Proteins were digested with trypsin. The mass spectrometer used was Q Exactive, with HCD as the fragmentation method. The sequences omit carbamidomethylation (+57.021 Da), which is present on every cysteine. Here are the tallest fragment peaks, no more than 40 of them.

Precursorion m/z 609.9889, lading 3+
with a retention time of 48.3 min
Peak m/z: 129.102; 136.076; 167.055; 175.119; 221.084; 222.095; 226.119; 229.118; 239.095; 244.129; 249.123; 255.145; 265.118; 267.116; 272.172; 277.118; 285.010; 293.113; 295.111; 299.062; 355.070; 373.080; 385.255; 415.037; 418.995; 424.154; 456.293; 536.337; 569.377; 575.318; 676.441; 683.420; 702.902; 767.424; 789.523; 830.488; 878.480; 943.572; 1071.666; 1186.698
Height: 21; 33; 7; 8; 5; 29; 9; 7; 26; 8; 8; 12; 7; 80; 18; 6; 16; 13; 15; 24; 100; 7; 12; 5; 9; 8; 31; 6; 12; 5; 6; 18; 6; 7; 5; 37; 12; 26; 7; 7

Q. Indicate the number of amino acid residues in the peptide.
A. The peptide is 15 residues long.

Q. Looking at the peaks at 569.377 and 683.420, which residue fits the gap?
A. The difference is 114.043, which corresponds to asparagine (N), residue mass 114.043.

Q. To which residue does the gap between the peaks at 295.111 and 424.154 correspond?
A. The gap amounts to 129.043; the matching residue is glutamate (E) at residue mass 129.043.

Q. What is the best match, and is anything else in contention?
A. MYEFADKLFNIALPR 99%

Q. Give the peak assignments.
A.
- 136.076: imm Y
- 175.119: y1
- 244.129: internal DK
- 249.123: internal EF-CO
- 255.145: y2-NH3
- 265.118: internal YE-CO
- 267.116: a2
- 272.172: y2
- 277.118: internal EF
- 293.113: internal YE
- 295.111: b2
- 385.255: y3
- 424.154: b3
- 456.293: y4
- 536.337: y9^2+
- 569.377: y5
- 683.420: y6
- 702.902: y12^2+
- 767.424: y13^2+
- 830.488: y7
- 943.572: y8
- 1071.666: y9
- 1186.698: y10

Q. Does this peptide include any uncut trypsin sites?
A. 1, namely after K7.

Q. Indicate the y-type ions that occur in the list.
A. y1, y2, y3, y4, y5, y6, y7, y8, y9, y10, y12 and y13.